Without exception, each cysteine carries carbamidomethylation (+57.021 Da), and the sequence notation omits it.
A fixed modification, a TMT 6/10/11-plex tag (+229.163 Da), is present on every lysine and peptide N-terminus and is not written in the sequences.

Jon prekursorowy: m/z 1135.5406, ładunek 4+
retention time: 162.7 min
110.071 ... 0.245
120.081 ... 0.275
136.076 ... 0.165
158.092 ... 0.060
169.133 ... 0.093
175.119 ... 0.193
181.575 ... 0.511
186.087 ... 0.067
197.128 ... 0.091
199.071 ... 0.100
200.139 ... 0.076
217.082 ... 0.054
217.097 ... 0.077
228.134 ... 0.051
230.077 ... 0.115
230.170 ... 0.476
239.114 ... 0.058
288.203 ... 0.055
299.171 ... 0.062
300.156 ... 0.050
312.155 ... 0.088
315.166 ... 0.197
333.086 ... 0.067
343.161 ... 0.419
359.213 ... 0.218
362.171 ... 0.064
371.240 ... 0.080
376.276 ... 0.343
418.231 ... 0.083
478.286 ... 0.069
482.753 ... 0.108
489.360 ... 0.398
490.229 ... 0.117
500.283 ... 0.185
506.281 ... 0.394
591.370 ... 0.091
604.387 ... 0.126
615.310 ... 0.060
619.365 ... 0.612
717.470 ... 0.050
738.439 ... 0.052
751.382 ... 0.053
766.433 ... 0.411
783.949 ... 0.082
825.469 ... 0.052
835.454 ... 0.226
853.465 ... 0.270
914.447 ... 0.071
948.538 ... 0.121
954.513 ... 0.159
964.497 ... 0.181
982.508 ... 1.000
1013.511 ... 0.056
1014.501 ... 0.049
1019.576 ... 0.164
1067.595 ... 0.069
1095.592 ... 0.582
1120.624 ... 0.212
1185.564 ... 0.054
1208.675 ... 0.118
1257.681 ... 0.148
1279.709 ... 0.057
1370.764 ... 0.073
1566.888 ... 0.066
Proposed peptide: EFIFSELLANLYSCGDQNTLM[+15.9949]EESAEQAQRRDEMLR, probability 0.55 or EFIFSELLANLYSCGDQNTLMEESAEQAQRRDEM[+15.9949]LR, probability 0.35
From protein: Dynamin-1 (Dnm1, P39053) | Position in protein: 695-730 | Species: Mus musculus | Neutral mass: 4538.133 Da
Assigned peaks, assuming the first:
110.071 ... 0.245 = ?
120.081 ... 0.275 = F immonium
136.076 ... 0.165 = Y immonium
158.092 ... 0.060 = y1-NH3
169.133 ... 0.093 = ?
175.119 ... 0.193 = y1
181.575 ... 0.511 = ?
186.087 ... 0.067 = internal-AN
197.128 ... 0.091 = ?
199.071 ... 0.100 = internal-SE-H2O
200.139 ... 0.076 = internal-NL-CO
217.082 ... 0.054 = internal-SE
217.097 ... 0.077 = ?
228.134 ... 0.051 = internal-NL
230.077 ... 0.115 = ?
230.170 ... 0.476 = whole tag
239.114 ... 0.058 = ?
288.203 ... 0.055 = y2
299.171 ... 0.062 = internal-LAN
300.156 ... 0.050 = ?
312.155 ... 0.088 = ?
315.166 ... 0.197 = ?
333.086 ... 0.067 = internal-CGD
343.161 ... 0.419 = ?
359.213 ... 0.218 = b1
362.171 ... 0.064 = ?
371.240 ... 0.080 = ?
376.276 ... 0.343 = ?
418.231 ... 0.083 = ?
478.286 ... 0.069 = a2
482.753 ... 0.108 = ?
489.360 ... 0.398 = ?
490.229 ... 0.117 = ?
500.283 ... 0.185 = ?
506.281 ... 0.394 = b2
591.370 ... 0.091 = a3
604.387 ... 0.126 = ?
615.310 ... 0.060 = ?
619.365 ... 0.612 = b3
717.470 ... 0.050 = ?
738.439 ... 0.052 = a4
751.382 ... 0.053 = ?
766.433 ... 0.411 = b4
783.949 ... 0.082 = ?
825.469 ... 0.052 = a5
835.454 ... 0.226 = b5-H2O
853.465 ... 0.270 = b5
914.447 ... 0.071 = ?
948.538 ... 0.121 = ?
954.513 ... 0.159 = a6
964.497 ... 0.181 = b6-H2O
982.508 ... 1.000 = b6
1013.511 ... 0.056 = ?
1014.501 ... 0.049 = ?
1019.576 ... 0.164 = ?
1067.595 ... 0.069 = a7
1095.592 ... 0.582 = b7
1120.624 ... 0.212 = ?
1185.564 ... 0.054 = ?
1208.675 ... 0.118 = b8
1257.681 ... 0.148 = ?
1279.709 ... 0.057 = b9
1370.764 ... 0.073 = ?
1566.888 ... 0.066 = ?

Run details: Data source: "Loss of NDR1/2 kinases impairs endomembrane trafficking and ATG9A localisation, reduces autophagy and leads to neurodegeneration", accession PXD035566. Taxonomy: Mus musculus. Experimental condition: strain: C57BL/6J background; material: hippocampus; time: postnatal day 20; extract: total proteome (phospho-enrichment flow-through), high-pH reversed-phase fraction; tmt mix: 5 control and 5 Ndr1/2 double knockout hippocampi; fraction: high-pH fraction 4. Cleavage enzyme: trypsin. Acquisition details: instrument Orbitrap Eclipse, fragmentation HCD.